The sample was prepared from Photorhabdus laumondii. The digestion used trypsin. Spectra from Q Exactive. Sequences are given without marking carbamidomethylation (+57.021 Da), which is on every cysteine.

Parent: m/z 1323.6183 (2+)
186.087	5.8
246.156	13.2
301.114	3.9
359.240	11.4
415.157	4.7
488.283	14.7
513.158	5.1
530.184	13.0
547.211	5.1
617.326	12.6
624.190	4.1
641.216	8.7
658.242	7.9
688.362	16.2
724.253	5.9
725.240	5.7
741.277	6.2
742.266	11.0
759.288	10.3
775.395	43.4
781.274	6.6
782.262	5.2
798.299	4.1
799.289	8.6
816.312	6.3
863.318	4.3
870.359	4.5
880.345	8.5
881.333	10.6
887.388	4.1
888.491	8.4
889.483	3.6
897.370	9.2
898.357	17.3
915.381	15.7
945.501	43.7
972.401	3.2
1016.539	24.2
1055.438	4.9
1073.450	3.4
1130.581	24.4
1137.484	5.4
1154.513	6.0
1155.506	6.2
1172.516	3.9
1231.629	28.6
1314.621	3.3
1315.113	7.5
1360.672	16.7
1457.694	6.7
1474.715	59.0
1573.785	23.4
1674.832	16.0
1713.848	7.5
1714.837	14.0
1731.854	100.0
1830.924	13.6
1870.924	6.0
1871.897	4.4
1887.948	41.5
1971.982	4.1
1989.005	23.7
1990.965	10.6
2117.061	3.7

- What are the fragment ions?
  186.087 b2, 246.156 y2, 301.114 b3, 359.240 y3, 415.157 b4, 488.283 y4, 513.158 b5-NH3, 530.184 b5, 617.326 y5, 641.216 b6-NH3, 658.242 b6, 688.362 y6, 741.277 b7-H2O, 742.266 b7-NH3, 759.288 b7, 775.395 y7, 798.299 b8-H2O, 799.289 b8-NH3, 816.312 b8, 887.388 a9, 897.370 b9-H2O, 898.357 b9-NH3, 915.381 b9, 945.501 y9, 972.401 b10, 1016.539 y10, 1055.438 b11-H2O, 1073.450 b11, 1130.581 y11, 1154.513 b12-H2O, 1155.506 b12-H2O 13C, 1172.516 b12, 1231.629 y12, 1314.621 p-H2O++, 1315.113 p-NH3++, 1360.672 y13, 1457.694 y14-NH3, 1474.715 y14, 1573.785 y15, 1674.832 y16, 1713.848 y17-H2O, 1714.837 y17-NH3, 1731.854 y17, 1830.924 y18, 1870.924 y19-NH3, 1871.897 y19-NH3 13C, 1887.948 y19, 1989.005 y20, 2117.061 y21

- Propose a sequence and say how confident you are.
  #1 NADNDQTGVGTVNETNAGLSAEELAR, 99%

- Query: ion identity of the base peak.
  The ion observed at m/z 1731.854 is y17. It represents the last 17 residues (GTVNETNAGLSAEELAR), charge 1+.